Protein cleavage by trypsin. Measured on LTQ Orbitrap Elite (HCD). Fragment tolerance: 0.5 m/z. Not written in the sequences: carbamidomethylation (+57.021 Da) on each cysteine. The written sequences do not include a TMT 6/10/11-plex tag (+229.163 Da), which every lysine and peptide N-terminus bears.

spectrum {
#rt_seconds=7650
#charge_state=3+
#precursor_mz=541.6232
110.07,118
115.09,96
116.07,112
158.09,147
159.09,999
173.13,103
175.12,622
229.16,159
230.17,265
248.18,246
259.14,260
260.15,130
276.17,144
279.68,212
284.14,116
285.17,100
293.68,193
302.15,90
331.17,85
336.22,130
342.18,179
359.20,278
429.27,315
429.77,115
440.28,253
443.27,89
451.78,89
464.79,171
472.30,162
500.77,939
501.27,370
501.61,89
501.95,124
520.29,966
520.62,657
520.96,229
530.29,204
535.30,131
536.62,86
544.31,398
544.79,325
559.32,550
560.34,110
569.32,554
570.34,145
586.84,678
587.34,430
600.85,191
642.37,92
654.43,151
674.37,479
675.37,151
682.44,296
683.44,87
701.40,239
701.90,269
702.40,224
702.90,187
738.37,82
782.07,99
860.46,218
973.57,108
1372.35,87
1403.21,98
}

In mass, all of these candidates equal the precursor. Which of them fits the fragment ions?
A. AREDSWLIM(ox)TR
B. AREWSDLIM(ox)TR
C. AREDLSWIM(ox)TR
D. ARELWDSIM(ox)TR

The answer is ARELWDSIM(ox)TR, option D.

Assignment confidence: 99%
Fragment ions:
158.09: y1-17
159.09: W immonium
175.12: y1
229.16: b2(2+)
259.14: y2-17
276.17: y2
293.68: b3(2+)
429.27: a2
440.28: b2-17
443.27: b5(2+)
500.77: b6(2+)
535.30: b7-18(2+)
544.31: b7(2+)
569.32: b3-17
570.34: b3-17 M+1
600.85: b8(2+)
674.37: b9(2+)
682.44: b4-17
683.44: b4-17 M+1
738.37: y6